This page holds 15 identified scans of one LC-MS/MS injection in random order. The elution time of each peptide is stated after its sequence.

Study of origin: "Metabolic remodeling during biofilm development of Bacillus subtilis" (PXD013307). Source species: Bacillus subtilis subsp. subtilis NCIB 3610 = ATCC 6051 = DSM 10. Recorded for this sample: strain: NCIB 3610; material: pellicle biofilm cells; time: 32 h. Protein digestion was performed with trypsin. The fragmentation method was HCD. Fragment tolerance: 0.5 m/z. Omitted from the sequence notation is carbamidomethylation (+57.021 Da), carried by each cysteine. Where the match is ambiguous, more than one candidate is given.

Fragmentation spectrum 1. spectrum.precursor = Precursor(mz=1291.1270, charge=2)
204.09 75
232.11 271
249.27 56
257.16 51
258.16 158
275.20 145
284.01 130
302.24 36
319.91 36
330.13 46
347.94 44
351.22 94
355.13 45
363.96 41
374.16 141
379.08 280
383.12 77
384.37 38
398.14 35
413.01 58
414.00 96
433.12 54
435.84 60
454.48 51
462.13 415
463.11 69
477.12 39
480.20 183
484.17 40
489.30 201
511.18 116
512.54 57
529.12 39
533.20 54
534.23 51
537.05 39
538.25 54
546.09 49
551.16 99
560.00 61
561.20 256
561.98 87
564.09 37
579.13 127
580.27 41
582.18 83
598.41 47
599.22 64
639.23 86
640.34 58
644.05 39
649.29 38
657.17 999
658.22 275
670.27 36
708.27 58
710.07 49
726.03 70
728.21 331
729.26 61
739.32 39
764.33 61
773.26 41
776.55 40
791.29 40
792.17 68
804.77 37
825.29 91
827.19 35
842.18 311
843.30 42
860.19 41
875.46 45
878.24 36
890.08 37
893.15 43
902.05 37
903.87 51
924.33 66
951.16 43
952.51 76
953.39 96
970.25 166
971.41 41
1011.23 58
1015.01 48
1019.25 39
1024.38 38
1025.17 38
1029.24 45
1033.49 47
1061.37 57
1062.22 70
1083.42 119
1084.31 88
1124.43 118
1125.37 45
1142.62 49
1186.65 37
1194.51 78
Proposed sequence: CAFTVM[+15.9949]TDSLLDQLQNAPADVQK, 0.90
What each peak is:
- a2, 204.09
- b2, 232.11
- y2-NH3, 258.16
- y2, 275.20
- a3, 351.22
- y3, 374.16
- b3, 379.08
- b4-H2O, 462.13
- b4-H2O isotope, 463.11
- b4, 480.20
- y4, 489.30
- a5, 551.16
- b5-H2O, 561.20
- b5, 579.13
- b5 isotope, 580.27
- y6-H2O, 639.23
- y6, 657.17
- y6 isotope, 658.22
- b6-H2O, 708.27
- y7, 728.21
- y7 isotope, 729.26
- y8-NH3, 825.29
- b7, 827.19
- y8, 842.18
- y8 isotope, 843.30
- b8-H2O, 924.33
- y9-NH3, 953.39
- y9, 970.25
- y9 isotope, 971.41
- b9-H2O, 1011.23
- b9, 1029.24
- y10, 1083.42
- y10 isotope, 1084.31
- b10-H2O, 1124.43
- b10-H2O isotope, 1125.37
- y11-NH3, 1194.51
RT (min): 53.7

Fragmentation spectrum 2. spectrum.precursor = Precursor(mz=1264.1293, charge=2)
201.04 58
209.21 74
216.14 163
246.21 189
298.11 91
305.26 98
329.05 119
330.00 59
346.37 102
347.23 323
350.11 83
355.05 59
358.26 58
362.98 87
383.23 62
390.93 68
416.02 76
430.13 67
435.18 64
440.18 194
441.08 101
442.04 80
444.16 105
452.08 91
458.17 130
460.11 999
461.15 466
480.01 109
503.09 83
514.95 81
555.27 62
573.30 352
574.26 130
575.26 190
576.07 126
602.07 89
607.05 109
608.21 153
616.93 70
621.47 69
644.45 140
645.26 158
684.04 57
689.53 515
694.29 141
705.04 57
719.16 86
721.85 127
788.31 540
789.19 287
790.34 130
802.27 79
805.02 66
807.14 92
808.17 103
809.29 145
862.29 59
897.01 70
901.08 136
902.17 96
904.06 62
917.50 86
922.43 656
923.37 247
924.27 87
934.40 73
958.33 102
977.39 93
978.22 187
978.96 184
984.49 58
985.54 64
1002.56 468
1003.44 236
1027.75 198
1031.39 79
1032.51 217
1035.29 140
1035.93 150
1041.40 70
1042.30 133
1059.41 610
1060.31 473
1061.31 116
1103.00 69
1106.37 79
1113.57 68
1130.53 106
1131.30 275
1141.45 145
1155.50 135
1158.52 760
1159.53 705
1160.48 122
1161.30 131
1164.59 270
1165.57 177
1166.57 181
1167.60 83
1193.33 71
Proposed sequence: ISKEDAYDHVFGYTIVNDITAR, 0.99
What each peak is:
- b2, 201.04
- y2, 246.21
- y3, 347.23
- b4-H2O, 440.18
- b4, 458.17
- y4, 460.11
- b5-H2O, 555.27
- b5, 573.30
- b5 isotope, 574.26
- y5, 575.26
- y6, 689.53
- y7, 788.31
- y7 isotope, 789.19
- b8, 922.43
- b8 isotope, 923.37
- y17^2+, 978.22
- y9-H2O, 984.49
- y9-NH3, 985.54
- y9, 1002.56
- y9 isotope, 1003.44
- a9, 1031.39
- b9-H2O, 1041.40
- b9, 1059.41
- b9 isotope, 1060.31
- a10, 1130.53
- b10-NH3, 1141.45
- b10, 1158.52
- b10 isotope, 1159.53
RT (min): 47.9

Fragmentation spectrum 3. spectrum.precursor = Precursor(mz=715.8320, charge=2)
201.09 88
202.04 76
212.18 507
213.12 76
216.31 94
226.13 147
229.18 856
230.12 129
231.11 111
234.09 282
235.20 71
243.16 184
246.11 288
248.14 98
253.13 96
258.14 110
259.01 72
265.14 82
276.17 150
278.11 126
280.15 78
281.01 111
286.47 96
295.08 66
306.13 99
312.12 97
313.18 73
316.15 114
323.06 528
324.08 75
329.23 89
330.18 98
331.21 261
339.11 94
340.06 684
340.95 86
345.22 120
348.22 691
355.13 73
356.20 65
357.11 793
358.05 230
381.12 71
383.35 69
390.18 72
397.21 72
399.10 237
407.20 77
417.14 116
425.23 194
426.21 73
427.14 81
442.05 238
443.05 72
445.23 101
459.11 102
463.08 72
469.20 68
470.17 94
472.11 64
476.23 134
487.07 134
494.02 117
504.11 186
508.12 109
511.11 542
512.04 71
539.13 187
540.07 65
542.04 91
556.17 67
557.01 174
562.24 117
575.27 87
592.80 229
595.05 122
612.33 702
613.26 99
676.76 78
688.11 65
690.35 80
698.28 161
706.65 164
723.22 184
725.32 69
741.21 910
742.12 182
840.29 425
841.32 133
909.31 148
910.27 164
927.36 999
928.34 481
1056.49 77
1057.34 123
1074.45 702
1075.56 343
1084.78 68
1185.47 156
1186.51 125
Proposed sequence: NNQFSVETYNSK, 0.99
What each peak is:
- a2, 201.09
- b2, 229.18
- y2, 234.09
- a3, 329.23
- y3-H2O, 330.18
- b3-H2O, 339.11
- b3-NH3, 340.06
- y3, 348.22
- b3, 357.11
- b3 isotope, 358.05
- a4, 476.23
- b4-NH3, 487.07
- b4, 504.11
- y4, 511.11
- y4 isotope, 512.04
- y5, 612.33
- y5 isotope, 613.26
- b6, 690.35
- precursor-H2O^2+, 706.65
- y6, 741.21
- y6 isotope, 742.12
- y7, 840.29
- y7 isotope, 841.32
- y8, 927.36
- y8 isotope, 928.34
- y9-H2O, 1056.49
- y9, 1074.45
- y9 isotope, 1075.56
- y10-NH3, 1185.47
- y10-NH3 isotope, 1186.51
RT (min): 27.6

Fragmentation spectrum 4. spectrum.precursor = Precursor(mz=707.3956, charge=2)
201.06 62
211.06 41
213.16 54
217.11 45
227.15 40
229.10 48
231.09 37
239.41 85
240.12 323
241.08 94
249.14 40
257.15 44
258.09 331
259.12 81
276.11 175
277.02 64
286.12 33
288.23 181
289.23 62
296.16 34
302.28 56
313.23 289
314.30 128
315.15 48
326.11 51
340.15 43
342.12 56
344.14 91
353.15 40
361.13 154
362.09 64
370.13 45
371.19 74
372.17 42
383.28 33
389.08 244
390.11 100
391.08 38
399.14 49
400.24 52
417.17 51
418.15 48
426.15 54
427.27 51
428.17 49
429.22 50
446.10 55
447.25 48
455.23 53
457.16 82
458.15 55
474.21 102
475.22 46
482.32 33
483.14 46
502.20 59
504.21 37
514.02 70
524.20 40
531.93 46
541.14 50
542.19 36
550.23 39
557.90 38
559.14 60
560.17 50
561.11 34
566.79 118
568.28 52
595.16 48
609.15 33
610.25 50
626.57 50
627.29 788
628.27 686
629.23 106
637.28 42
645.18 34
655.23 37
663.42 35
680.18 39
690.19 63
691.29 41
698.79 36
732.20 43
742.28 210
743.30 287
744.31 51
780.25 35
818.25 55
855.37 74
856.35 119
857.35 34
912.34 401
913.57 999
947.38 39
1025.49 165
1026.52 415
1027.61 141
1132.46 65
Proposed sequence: LSGMLGIDPLELR, 0.99
What each peak is:
- b2, 201.06
- b3-H2O, 240.12
- b3, 258.09
- y2, 288.23
- a4, 361.13
- b4, 389.08
- y3-H2O, 399.14
- y3, 417.17
- y8^2+, 457.16
- a5, 474.21
- b5, 502.20
- b6-H2O, 541.14
- b6, 559.14
- y5-NH3, 610.25
- y5, 627.29
- y6, 742.28
- y7, 855.37
- a9, 856.35
- y8, 912.34
- y9, 1025.49
RT (min): 57.0

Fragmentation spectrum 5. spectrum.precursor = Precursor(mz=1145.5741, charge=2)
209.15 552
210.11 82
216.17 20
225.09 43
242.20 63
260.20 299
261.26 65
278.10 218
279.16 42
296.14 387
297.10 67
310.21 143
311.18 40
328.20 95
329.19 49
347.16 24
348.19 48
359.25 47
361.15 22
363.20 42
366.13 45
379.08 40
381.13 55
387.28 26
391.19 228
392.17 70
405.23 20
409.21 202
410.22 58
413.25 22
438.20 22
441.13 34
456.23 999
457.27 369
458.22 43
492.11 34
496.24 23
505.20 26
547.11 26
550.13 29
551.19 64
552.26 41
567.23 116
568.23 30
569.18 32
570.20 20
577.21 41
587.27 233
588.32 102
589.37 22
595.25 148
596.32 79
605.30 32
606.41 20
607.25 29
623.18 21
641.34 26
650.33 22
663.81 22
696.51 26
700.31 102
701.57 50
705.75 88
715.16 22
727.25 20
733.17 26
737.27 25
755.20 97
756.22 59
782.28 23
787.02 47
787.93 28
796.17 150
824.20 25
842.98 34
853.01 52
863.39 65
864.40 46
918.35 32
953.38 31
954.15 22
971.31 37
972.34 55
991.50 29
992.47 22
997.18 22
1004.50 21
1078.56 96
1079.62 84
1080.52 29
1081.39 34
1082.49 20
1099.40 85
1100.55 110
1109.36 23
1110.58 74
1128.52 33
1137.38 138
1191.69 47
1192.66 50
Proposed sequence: AHSLWCSEQLSQYLMPVIK, 0.99
What each peak is:
- b2, 209.15
- y2, 260.20
- b3-H2O, 278.10
- b3, 296.14
- y3, 359.25
- a4, 381.13
- b4-H2O, 391.19
- b4, 409.21
- b4 isotope, 410.22
- y4, 456.23
- y4 isotope, 457.27
- a5, 567.23
- b5-H2O, 577.21
- y5, 587.27
- y5 isotope, 588.32
- b5, 595.25
- y6, 700.31
- a6, 727.25
- b6-H2O, 737.27
- b6, 755.20
- b6 isotope, 756.22
- y7, 863.39
- y7 isotope, 864.40
- b8-H2O, 953.38
- b8, 971.31
- y8, 991.50
- y8 isotope, 992.47
- y9, 1078.56
- b9-H2O, 1081.39
- b9-H2O isotope, 1082.49
- b9, 1099.40
- y10, 1191.69
RT (min): 56.8

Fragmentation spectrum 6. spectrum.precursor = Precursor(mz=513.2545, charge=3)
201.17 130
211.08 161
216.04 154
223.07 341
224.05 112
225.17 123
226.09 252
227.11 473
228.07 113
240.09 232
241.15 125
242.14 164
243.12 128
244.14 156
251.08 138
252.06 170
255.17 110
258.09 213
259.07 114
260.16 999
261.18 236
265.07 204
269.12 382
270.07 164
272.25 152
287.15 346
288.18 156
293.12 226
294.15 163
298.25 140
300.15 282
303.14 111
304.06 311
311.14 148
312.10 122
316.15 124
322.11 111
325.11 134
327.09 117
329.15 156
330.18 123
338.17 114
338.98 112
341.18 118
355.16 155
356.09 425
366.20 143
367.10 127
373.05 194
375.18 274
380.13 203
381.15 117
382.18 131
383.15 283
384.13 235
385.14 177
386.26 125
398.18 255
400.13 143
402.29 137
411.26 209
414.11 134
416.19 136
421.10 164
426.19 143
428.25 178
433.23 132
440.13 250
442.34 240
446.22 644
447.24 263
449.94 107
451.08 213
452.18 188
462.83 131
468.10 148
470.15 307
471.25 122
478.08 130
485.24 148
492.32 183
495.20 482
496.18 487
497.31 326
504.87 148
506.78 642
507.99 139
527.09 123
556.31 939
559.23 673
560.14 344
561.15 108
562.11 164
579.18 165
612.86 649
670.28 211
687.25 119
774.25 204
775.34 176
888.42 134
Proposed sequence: ASYEQANSQLADLK, 0.99
What each peak is:
- y2, 260.16
- b3-H2O, 304.06
- b3, 322.11
- y3, 375.18
- b8^2+, 426.19
- y4, 446.22
- y4 isotope, 447.24
- b4, 451.08
- y5, 559.23
- b5, 579.18
- y6 or b13-H2O^2+, 687.25
- y8, 888.42
RT (min): 31.5

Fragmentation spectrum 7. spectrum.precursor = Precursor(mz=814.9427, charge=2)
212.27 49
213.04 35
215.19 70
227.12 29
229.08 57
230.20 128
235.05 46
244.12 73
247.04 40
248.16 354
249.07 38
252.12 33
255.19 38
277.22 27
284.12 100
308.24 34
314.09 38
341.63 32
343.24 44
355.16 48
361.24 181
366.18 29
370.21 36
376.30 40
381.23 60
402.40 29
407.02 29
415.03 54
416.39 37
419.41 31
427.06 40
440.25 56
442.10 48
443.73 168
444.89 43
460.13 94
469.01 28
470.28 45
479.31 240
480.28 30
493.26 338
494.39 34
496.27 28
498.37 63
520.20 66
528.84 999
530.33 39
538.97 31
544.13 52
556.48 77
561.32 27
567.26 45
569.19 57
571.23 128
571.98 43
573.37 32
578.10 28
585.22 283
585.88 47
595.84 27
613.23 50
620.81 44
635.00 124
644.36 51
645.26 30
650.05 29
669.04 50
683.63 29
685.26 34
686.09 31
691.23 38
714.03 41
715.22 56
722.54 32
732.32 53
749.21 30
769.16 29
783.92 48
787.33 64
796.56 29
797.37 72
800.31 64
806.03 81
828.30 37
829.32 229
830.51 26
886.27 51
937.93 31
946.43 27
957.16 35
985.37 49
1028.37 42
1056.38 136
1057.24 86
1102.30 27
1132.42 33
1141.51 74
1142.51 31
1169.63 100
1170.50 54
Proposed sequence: SREGHFDGVAIVLTK, 0.99
What each peak is:
- b2-NH3, 227.12
- y2-H2O, 230.20
- b2, 244.12
- y2, 248.16
- y3-H2O, 343.24
- b3-H2O, 355.16
- y3, 361.24
- b8^2+, 443.73
- y4, 460.13
- b9^2+, 493.26
- b10^2+, 528.84
- b5, 567.26
- y5, 573.37
- b11^2+, 585.22
- b12^2+, 635.00
- y6, 644.36
- precursor-H2O^2+, 806.03
- b7, 829.32
- b7 isotope, 830.51
- b8, 886.27
- b9, 985.37
- b10, 1056.38
- b10 isotope, 1057.24
- b11, 1169.63
- b11 isotope, 1170.50
RT (min): 35.8

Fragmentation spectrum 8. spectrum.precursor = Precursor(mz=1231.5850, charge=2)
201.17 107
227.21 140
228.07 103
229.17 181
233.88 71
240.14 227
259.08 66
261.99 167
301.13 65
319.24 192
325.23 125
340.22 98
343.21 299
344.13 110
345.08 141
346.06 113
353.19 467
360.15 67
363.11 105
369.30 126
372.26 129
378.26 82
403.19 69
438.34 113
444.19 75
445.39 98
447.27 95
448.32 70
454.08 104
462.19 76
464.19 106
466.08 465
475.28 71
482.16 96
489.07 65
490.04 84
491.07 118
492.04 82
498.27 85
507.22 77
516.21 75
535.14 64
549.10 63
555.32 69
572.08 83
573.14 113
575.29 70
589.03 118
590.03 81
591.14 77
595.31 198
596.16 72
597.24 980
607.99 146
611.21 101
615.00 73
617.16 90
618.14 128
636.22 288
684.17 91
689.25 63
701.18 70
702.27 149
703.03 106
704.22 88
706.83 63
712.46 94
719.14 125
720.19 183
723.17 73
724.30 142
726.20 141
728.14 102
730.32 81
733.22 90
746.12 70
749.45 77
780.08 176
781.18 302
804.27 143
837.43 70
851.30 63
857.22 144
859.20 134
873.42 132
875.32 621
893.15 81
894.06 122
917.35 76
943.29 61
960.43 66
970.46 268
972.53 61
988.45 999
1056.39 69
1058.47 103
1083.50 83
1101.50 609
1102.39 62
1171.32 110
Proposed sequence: DINFTGAPEISFNYLGQFESGR, 0.99
What each peak is:
- a2, 201.17
- b2, 229.17
- y3-H2O, 301.13
- y3, 319.24
- b3-H2O, 325.23
- b3, 343.21
- a4, 462.19
- y5, 595.31
- y5 isotope, 596.16
- b7-NH3, 702.27
- b10, 1058.47
RT (min): 61.6

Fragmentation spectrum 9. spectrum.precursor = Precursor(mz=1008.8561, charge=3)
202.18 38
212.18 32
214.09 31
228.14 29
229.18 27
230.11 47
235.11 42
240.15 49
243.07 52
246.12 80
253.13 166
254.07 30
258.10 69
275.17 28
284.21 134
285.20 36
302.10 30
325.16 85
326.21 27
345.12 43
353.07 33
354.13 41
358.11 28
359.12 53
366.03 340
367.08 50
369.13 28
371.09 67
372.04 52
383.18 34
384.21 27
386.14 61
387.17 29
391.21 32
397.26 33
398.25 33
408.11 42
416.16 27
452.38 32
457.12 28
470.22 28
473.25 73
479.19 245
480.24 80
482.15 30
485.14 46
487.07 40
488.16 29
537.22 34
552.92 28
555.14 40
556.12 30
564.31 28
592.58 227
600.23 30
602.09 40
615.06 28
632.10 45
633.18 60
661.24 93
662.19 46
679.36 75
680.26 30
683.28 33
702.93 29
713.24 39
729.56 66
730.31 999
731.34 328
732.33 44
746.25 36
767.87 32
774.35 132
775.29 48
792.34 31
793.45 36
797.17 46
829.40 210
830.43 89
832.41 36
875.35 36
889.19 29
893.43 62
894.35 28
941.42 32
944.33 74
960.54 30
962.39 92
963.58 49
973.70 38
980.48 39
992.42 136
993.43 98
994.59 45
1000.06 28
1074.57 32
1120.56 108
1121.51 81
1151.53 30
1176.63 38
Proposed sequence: DHILISITSPVQTEQLEQYVPCQVAR, 0.99
What each peak is:
- y2, 246.12
- b2, 253.13
- y3, 345.12
- b3 or y6^2+, 366.03
- y4, 473.25
- b4, 479.19
- b4 isotope, 480.24
- b6-H2O, 661.24
- b6-H2O isotope, 662.19
- b6, 679.36
- b6 isotope, 680.26
- y6, 730.31
- y6 isotope, 731.34
- b7-H2O, 774.35
- b7-H2O isotope, 775.29
- b7, 792.34
- y7, 829.40
- y7 isotope, 830.43
- b8, 893.43
- b8 isotope, 894.35
- b9, 980.48
- y8, 992.42
- y8 isotope, 993.43
- y9, 1120.56
- y9 isotope, 1121.51
- b11, 1176.63
RT (min): 53.9

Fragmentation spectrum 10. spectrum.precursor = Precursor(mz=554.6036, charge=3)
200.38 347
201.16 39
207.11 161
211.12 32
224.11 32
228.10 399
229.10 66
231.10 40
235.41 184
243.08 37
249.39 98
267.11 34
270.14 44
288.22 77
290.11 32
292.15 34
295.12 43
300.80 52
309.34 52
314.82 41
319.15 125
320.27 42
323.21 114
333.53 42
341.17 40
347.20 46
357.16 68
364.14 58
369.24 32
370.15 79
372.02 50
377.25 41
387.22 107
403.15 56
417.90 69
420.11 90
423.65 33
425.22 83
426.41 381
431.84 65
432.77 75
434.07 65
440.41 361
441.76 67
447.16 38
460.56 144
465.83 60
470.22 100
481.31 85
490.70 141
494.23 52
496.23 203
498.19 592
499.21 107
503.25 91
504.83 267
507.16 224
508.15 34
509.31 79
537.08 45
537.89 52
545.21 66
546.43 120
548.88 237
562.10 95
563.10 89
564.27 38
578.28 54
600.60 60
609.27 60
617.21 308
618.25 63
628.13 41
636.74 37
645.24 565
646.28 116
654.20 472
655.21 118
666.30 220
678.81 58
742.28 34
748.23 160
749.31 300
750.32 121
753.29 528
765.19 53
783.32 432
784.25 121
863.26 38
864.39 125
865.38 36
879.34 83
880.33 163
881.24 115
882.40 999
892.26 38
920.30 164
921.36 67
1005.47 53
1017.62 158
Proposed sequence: RVNQFPHEFSGGMR, 0.99
What each peak is:
- a2, 228.10
- b5^2+, 323.21
- b3, 370.15
- y4, 420.11
- b7^2+, 440.41
- y8^2+, 460.56
- a4, 470.22
- b4, 498.19
- b4 isotope, 499.21
- b8^2+, 504.83
- y5, 507.16
- y5 isotope, 508.15
- y9^2+, 509.31
- precursor-H2O^3+, 548.88
- b9^2+, 578.28
- b5, 645.24
- b5 isotope, 646.28
- y6, 654.20
- y6 isotope, 655.21
- b12^2+, 678.81
- b6, 742.28
- y13^2+, 753.29
- y7, 783.32
- y7 isotope, 784.25
- b7, 879.34
- y8, 920.30
- y8 isotope, 921.36
RT (min): 27.9

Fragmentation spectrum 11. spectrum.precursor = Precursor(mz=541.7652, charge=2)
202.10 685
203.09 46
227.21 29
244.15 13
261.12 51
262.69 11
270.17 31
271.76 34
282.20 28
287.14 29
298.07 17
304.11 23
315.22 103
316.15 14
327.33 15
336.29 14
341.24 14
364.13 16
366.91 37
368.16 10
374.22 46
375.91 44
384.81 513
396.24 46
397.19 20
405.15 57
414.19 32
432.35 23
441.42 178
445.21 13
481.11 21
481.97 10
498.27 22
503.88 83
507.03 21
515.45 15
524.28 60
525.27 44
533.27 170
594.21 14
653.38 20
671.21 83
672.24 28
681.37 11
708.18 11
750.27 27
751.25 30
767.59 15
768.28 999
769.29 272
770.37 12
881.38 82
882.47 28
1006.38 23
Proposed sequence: SNLPEHTER, 0.99
What each peak is:
- b2, 202.10
- y4^2+, 271.76
- b3-NH3, 298.07
- y2, 304.11
- b3, 315.22
- y6^2+, 384.81
- y3, 405.15
- y7^2+, 441.42
- y8^2+, 498.27
- y5-H2O, 653.38
- y5, 671.21
- y5 isotope, 672.24
- y6-H2O, 750.27
- y6, 768.28
- y6 isotope, 769.29
- y7, 881.38
- y7 isotope, 882.47
RT (min): 15.9

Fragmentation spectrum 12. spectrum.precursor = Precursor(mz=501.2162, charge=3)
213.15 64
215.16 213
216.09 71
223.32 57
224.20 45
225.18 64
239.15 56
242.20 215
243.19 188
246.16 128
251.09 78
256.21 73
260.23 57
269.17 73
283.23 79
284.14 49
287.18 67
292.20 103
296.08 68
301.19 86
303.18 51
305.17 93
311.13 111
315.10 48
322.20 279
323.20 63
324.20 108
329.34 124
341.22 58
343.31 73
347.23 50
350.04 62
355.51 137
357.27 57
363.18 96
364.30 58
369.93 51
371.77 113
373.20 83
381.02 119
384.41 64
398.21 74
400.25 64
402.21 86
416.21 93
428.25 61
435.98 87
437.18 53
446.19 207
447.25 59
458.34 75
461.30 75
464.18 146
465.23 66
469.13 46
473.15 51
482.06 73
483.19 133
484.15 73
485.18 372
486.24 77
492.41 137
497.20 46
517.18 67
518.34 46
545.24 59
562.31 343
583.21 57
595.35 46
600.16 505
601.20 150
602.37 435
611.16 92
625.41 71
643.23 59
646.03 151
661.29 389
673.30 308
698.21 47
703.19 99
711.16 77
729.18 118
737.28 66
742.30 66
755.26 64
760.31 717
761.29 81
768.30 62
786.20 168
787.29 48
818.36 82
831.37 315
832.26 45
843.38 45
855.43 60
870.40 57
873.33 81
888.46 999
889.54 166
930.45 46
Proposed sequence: ENHTFSGEDYFR, 0.99
What each peak is:
- y2, 322.20
- b3, 381.02
- b4-H2O, 464.18
- b4, 482.06
- y3, 485.18
- y3 isotope, 486.24
- y4, 600.16
- b5-H2O, 611.16
- y5, 729.18
- y6, 786.20
- y6 isotope, 787.29
- y7, 873.33
RT (min): 31.1

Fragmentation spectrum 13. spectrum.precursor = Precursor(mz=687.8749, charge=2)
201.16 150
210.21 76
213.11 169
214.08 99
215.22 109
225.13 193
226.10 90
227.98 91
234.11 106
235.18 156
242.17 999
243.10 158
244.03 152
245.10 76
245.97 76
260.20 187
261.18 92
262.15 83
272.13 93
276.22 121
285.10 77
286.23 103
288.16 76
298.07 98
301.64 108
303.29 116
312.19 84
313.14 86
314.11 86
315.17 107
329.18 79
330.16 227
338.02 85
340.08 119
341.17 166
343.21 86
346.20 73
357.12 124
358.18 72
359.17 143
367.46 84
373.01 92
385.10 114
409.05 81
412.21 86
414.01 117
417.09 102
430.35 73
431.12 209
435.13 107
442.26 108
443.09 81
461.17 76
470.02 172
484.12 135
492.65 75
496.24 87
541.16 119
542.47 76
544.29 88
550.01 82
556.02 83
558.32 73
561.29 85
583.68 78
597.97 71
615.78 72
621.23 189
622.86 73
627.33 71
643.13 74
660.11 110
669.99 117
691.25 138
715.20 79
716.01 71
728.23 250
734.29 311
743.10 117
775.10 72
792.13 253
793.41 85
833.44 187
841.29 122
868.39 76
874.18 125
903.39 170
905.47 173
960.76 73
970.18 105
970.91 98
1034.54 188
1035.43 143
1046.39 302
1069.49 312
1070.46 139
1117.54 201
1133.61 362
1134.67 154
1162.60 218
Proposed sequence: LQVELTM[+15.9949]IQQR, 0.99
What each peak is:
- b2-NH3, 225.13
- b2, 242.17
- y2-H2O, 285.10
- y2, 303.29
- a3, 313.14
- b3, 341.17
- y5^2+, 346.20
- y3, 431.12
- a4, 442.26
- y4, 544.29
- y9-H2O^2+, 558.32
- y5, 691.25
- y7, 905.47
- y8, 1034.54
- y8 isotope, 1035.43
- y9, 1133.61
- y9 isotope, 1134.67
RT (min): 37.3

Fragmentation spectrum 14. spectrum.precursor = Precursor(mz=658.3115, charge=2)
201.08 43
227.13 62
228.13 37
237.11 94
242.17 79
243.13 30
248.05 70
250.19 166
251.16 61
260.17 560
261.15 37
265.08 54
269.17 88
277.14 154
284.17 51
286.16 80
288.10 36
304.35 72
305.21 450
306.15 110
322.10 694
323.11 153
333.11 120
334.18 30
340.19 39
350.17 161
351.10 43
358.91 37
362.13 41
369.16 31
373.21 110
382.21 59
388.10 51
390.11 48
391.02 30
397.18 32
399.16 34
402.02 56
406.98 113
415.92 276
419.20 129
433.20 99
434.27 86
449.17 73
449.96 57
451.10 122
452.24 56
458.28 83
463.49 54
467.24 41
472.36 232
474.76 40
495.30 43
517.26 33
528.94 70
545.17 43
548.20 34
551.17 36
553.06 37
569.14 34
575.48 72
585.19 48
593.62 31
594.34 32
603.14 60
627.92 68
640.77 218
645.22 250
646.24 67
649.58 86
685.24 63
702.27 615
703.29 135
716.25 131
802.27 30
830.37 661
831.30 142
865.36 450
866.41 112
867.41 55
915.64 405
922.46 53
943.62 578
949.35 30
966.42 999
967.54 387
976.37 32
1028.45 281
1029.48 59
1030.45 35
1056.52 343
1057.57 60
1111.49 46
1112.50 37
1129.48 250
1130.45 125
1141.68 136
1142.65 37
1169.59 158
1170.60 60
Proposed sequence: WYTYGPELMR, 0.99
What each peak is:
- y2-H2O, 288.10
- y2, 306.15
- a2, 322.10
- b2-NH3, 333.11
- b2, 350.17
- b2 isotope, 351.10
- y3, 419.20
- b3-H2O or y7^2+, 433.20
- b3, 451.10
- y4, 548.20
- y5, 645.22
- y5 isotope, 646.24
- precursor-H2O^2+, 649.58
- y6-NH3, 685.24
- y6, 702.27
- y6 isotope, 703.29
- y7, 865.36
- y7 isotope, 866.41
- y8-NH3, 949.35
- y8, 966.42
- y8 isotope, 967.54
- y9-H2O, 1111.49
- y9, 1129.48
- y9 isotope, 1130.45
RT (min): 43.4

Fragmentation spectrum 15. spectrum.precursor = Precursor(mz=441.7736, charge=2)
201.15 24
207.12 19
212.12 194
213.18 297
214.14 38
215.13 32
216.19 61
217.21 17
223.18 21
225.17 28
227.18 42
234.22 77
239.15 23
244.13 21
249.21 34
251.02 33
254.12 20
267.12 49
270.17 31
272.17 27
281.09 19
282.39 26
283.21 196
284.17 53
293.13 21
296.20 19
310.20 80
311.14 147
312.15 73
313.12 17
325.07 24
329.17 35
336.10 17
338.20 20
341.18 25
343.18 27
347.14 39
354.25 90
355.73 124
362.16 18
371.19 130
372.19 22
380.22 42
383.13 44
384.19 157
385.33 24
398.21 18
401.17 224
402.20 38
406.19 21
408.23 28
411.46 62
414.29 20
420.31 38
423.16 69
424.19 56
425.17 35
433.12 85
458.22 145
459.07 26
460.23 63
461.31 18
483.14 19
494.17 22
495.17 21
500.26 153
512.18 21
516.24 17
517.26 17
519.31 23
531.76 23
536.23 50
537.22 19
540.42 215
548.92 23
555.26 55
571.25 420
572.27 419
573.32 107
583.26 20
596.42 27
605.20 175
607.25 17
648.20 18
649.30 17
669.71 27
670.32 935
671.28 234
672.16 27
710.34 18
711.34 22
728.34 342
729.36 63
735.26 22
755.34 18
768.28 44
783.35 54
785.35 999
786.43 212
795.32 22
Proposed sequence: VIVAVPER, 0.98
What each peak is:
- b2, 213.18
- y3-NH3, 384.19
- y3-NH3 isotope, 385.33
- y3, 401.17
- y3 isotope, 402.20
- y4, 500.26
- y5, 571.25
- y6, 670.32
- y6 isotope, 671.28
- y7, 783.35
RT (min): 30.6